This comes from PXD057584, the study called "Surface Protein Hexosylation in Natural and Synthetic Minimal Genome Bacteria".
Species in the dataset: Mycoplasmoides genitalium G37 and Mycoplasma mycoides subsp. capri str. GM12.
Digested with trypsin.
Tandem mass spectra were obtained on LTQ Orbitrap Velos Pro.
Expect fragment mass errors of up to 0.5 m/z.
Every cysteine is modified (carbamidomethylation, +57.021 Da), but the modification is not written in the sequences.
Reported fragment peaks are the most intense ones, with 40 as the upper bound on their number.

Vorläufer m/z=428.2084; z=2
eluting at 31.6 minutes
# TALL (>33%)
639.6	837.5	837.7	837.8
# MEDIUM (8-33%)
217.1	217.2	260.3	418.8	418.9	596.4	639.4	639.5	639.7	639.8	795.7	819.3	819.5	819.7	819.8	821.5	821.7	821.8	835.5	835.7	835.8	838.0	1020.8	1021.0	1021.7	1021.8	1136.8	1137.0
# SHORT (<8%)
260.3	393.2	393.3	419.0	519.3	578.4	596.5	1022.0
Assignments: -
Candidate: unassigned